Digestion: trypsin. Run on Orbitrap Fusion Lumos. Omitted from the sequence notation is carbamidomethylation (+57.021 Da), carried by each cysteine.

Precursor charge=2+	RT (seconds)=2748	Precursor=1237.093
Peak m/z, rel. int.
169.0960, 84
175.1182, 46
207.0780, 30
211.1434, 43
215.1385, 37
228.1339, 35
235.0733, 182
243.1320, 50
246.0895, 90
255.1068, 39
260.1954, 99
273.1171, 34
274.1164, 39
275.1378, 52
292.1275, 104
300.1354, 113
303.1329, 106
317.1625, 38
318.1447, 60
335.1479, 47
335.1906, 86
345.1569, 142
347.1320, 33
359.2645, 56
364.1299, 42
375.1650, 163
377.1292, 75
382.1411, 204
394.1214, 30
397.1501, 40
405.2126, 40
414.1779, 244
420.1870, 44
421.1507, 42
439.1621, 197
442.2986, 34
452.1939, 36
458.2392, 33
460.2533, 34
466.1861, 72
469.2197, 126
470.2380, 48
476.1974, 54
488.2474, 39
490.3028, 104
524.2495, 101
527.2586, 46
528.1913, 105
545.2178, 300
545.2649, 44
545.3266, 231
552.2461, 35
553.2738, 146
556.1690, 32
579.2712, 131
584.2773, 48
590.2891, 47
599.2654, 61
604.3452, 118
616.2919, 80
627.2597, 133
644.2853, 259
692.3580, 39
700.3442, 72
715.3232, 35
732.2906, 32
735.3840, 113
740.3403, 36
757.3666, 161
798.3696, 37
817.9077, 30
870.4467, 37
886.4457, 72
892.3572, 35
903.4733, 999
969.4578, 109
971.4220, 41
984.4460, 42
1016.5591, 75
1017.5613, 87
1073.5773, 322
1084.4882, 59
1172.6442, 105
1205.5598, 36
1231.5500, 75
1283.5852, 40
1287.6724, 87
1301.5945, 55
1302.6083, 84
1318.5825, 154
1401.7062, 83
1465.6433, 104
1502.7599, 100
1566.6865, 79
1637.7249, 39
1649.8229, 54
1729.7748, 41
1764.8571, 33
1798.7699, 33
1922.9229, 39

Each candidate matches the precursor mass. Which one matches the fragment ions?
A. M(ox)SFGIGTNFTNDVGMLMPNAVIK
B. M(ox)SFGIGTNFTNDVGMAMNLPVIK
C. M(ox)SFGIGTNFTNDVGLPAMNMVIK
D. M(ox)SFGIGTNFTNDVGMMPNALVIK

It is C, M(ox)SFGIGTNFTNDVGLPAMNMVIK.

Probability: 0.99
What each peak is:
y8+ 903.4733
y10+ 1073.5773
internal-PAMNM 545.2178
internal-PAMNMV 644.2853
internal-PAMN 414.1779
b3+ 382.1411
b4+ 439.1621
b2+ 235.0733
b4-CH4SO+ 375.1650
internal-NMV 345.1569
y5+ 604.3452
internal-PAM 300.1354
y6+ 735.3840
y11+ 1172.6442
y4+ 490.3028
internal-SFG 292.1275
a5+ 524.2495
y14+ 1502.7599
y2+ 260.1954
y9+ iso1 1017.5613
y12+ 1287.6724
y13+ 1401.7062
internal-MNM 377.1292
y9+ 1016.5591
y8-NH3+ 886.4457
b3-CH4SO+ 318.1447
y3+ 359.2645
internal-MNMV 476.1974
y15+ 1649.8229
b6-CH4SO+ 545.2649
internal-GTNF 420.1870
b4-H2O+ 421.1507
b3-H2O+ 364.1299
b9+ 971.4220
internal-SFGI 405.2126
internal-GTN-H2O 255.1068
internal-SFG-H2O 274.1164
y13-H2O++ 692.3580
b5-CH4SO+ 488.2474
b5+ 552.2461
internal-GIG 228.1339
internal-GTN 273.1171
internal-NMVI 458.2392
a2+ 207.0780